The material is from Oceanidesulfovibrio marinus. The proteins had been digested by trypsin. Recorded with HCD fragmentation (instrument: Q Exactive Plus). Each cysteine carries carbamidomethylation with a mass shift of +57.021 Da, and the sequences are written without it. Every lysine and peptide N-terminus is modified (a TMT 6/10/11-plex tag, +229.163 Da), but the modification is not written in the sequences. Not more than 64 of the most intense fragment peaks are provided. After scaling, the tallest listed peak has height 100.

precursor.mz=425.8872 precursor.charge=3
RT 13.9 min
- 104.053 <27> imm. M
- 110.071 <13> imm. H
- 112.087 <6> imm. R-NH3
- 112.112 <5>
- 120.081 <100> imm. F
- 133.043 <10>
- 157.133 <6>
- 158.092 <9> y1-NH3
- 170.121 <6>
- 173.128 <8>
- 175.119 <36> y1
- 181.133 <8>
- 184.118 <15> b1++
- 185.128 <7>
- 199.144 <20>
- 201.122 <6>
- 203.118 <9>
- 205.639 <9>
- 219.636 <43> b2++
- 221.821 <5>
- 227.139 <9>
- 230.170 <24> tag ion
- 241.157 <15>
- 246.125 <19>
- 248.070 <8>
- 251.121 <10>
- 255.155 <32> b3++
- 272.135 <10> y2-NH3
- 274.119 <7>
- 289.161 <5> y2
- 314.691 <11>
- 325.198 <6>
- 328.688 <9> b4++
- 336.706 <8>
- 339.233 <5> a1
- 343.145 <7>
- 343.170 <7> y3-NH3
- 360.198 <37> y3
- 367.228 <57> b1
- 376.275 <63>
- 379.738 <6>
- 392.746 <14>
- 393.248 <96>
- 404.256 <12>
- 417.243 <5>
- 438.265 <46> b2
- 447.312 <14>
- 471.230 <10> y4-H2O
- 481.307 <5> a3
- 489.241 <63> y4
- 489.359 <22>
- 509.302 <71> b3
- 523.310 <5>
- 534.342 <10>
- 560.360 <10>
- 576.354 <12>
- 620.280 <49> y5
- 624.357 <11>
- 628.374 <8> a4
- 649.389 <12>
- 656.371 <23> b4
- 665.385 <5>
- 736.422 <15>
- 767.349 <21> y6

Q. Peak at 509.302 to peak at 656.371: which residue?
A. A gap of 147.069 fits phenylalanine (F), residue mass 147.068.

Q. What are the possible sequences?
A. HAAFMEANR
How sure: very strong

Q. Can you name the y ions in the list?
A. y1, y2, y3, y4, y5 and y6.

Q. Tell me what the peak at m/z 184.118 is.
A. m/z 184.118 is b1++: the first residue (H), charge 2+.

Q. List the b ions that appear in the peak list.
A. b1, b2, b3 and b4.